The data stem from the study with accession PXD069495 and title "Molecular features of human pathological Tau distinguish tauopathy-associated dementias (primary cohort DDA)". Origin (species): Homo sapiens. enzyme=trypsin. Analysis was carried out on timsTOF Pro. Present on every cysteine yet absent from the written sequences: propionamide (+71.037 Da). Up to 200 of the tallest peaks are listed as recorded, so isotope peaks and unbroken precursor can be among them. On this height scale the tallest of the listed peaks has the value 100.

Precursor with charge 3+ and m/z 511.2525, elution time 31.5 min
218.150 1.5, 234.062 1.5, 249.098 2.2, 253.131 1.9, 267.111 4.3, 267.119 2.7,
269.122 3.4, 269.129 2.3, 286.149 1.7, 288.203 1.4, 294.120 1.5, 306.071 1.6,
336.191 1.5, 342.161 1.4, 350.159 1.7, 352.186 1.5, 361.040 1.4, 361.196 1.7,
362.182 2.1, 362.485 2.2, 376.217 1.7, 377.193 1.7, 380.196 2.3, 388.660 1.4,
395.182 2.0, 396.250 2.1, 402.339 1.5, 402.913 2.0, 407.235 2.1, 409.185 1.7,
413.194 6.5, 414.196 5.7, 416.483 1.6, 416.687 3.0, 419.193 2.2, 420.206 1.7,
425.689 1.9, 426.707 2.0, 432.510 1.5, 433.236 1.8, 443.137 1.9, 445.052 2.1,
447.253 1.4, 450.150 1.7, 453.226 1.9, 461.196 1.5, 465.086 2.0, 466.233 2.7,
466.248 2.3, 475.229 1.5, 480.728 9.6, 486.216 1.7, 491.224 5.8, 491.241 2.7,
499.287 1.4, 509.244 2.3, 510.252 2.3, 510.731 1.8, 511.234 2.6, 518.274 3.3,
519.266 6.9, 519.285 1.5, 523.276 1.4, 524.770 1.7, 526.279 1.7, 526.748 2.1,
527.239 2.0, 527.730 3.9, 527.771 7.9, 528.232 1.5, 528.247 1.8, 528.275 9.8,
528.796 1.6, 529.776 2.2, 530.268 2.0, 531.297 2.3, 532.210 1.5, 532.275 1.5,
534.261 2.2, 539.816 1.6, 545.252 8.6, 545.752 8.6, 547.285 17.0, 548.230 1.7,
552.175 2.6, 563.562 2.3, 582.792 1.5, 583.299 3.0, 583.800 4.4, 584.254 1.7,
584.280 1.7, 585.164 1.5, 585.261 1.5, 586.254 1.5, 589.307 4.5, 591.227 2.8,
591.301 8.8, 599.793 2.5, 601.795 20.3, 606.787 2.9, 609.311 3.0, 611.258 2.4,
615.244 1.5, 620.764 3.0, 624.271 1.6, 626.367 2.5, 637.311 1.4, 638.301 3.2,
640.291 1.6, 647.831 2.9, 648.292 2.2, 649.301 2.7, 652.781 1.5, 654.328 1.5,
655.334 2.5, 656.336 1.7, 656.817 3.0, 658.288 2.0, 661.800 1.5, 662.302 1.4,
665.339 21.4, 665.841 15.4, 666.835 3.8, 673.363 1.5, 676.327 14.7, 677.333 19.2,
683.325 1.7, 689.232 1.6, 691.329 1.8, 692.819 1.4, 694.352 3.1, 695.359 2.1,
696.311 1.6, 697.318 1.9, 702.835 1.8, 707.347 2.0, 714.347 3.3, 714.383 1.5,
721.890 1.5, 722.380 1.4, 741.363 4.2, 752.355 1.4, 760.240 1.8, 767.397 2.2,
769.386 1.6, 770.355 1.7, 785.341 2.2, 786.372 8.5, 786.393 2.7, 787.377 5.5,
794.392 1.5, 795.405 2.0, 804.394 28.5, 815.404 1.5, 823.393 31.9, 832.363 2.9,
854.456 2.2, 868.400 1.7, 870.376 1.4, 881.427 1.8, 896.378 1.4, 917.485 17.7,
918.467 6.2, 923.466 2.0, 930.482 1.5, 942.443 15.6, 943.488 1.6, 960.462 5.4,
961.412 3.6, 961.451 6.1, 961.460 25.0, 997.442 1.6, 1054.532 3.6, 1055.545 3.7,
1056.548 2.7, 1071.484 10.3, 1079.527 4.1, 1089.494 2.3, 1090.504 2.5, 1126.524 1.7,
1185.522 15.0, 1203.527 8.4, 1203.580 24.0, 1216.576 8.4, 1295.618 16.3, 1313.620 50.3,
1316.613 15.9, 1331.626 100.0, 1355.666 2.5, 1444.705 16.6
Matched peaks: 1331.626 (y10) | 1313.620 (y10-H2O) | 823.393 (y6) | 601.795 (y9++) | 547.285 (y4) | 1444.705 (y11) | 942.443 (y7-H2O) | 676.327 (y5) | 1071.484 (y8-H2O) | 480.728 (y7++) | 545.252 (y8++) | 545.752 (y8++ 13C) | 960.462 (y7) | 267.111 (internal-EH) | 714.347 (y11-NH3++) | 1090.504 (y8 13C) | 380.196 (internal-LEH) | 1089.494 (y8) | 249.098 (internal-EH-H2O) | 362.182 (internal-LEH-H2O) | 286.149 (internal-ER)
Rank 1: SIELEHFEERDK, very high
Modifications: none; Molecular formula: C66H102N18O24; Monoisotopic mass: 1530.7314 Da; Error: +2.8 ppm; Explained intensity: 36%; Bonds covered: 8 of 11; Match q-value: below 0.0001; Source protein: Serine/threonine-protein kinase DCLK2 (DCLK2, Q8N568); Species: Homo sapiens